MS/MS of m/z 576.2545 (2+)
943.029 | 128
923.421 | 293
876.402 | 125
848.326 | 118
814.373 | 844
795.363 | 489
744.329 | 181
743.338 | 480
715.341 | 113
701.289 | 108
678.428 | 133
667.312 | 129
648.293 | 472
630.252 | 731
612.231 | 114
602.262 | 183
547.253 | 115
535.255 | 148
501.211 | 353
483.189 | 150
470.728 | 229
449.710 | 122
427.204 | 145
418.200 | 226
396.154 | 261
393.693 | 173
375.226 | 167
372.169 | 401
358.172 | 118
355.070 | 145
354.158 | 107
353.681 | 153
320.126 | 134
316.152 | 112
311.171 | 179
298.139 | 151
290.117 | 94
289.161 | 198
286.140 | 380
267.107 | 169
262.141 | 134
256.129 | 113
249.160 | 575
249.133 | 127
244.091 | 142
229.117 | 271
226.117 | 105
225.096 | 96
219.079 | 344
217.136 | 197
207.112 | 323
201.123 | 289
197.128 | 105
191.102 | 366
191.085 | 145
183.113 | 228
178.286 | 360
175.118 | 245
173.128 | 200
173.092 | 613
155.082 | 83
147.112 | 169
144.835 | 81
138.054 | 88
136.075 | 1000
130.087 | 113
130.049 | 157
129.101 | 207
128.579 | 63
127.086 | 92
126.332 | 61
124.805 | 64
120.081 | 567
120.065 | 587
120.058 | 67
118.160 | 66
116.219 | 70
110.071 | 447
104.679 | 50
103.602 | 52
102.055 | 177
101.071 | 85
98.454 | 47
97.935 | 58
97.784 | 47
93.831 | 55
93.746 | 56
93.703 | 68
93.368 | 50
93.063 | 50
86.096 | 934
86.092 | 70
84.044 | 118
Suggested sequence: FSHEEIAM[+15.9949]AT
Posterior probability: 99%
Runners-up: none
PTMs: oxidation on M8
Share of listed intensity explained: 38%
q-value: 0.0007
Protein match: Fructose-bisphosphate aldolase A (ALDOA, P04075)
Position in protein: 244-253
Termini: one end was not made by the enzyme
Order taken from the database: F1-H3
Matched peaks:
86.096  Imm-L/I
814.373  b7
630.252  b5
173.092  y2-H2O
120.065  y1
120.081  Imm-F
743.338  b6
110.071  Imm-H
372.169  b3
191.102  y2
501.211  b4
207.112  a2
396.154  internal-HEE
102.055  y1-H2O
320.126  y3-H2O
84.044  Imm-E-H2O
715.341  a6
354.158  b3-H2O
290.117  internal-AM[+15.9949]A

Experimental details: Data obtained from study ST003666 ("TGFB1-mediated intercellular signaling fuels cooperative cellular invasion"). The sample was obtained from Homo sapiens. Recorded for this sample: material: conditioned medium; strain: leader subpopulation. Proteolytic enzyme: trypsin. Instrument used: Thermo Orbitrap Fusion Lumos Tribrid. Fragmentation used: HCD.